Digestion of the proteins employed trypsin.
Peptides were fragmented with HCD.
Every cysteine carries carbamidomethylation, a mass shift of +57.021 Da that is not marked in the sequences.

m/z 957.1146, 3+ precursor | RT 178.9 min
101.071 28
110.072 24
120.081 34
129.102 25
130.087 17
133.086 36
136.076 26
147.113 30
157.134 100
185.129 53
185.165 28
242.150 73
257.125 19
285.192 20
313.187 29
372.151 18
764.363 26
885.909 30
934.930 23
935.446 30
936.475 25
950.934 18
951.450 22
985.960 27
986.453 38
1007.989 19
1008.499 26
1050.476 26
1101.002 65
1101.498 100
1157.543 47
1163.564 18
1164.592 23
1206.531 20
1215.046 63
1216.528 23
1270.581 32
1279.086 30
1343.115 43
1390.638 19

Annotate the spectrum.
147.11 y1, 764.36 y12^2, 885.91 y14^2, 985.96 y16^2, 1050.48 y17^2, 1101.00 y18^2, 1157.54 y19^2, 1215.05 y20^2, 1279.09 y21^2, 1343.12 y23^2, 185.13 b2, 242.15 b3, 313.19 b4, 129.10 y1-18, 130.09 y1-17, 1206.53 y20-17^2, 1270.58 y21-17^2, 157.13 a2, 285.19 a4, 951.45 p-17^3, 257.13 internal GAQ, 372.15 internal GAQD, 101.07 imm(Q), 110.07 imm(H), 120.08 imm(F), 986.45 y16^2 isotope, 1101.50 y18^2 isotope

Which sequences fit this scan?
ALGAQDLTEAEGWHFFCFQGEATRK (0.99)